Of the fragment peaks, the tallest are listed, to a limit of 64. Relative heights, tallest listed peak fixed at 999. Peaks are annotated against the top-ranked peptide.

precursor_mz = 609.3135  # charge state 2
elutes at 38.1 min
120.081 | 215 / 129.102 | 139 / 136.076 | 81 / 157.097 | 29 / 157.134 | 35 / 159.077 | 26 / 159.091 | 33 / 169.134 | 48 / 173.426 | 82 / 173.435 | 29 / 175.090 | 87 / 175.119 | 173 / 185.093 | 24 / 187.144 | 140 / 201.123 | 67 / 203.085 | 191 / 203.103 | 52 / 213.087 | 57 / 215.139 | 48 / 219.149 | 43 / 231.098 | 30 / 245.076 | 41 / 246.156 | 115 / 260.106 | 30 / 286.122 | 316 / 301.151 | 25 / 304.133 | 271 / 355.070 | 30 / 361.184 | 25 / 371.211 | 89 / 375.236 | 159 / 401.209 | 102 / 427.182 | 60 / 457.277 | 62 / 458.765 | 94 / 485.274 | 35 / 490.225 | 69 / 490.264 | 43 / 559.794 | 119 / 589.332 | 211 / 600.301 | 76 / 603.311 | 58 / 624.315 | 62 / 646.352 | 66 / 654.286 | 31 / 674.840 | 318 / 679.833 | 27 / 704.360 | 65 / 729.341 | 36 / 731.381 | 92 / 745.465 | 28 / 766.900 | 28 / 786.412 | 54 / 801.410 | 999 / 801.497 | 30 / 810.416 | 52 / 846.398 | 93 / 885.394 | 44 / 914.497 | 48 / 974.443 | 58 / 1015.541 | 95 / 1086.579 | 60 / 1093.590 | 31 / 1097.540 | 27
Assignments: 175.119 (y1 +R); 375.236 (y3 +LS); 490.264 (y4 +D); 589.332 (y5 +V); 704.360 (y6 +D); 801.410 (y7 +P); 401.209 (y7^2); 914.497 (y8 +I); 1015.541 (y9 +T); 1086.579 (y10 +A); 203.085 (b2 +MA); 304.133 (b3 +T); 286.122 (b3-18); 175.090 (a2); 185.093 (internal PD-28); 187.144 (internal TI-28); 201.123 (internal LS); 213.087 (internal PD); 215.139 (internal TI); 427.182 (internal PDVD)
Peptide: MATIPDVDLSR
Confidence in the match: very strong, 99%
Mods: none
Calculated monoisotopic mass: 1216.6122 Da
Precursor error: +0.2 ppm
Cleavages seen: 9 of 10
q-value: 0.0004
Measured neutral mass: 1216.612 Da

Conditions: The peptides come from proteins digested with trypsin. The instrument was Orbitrap Fusion, and the fragmentation method was HCD.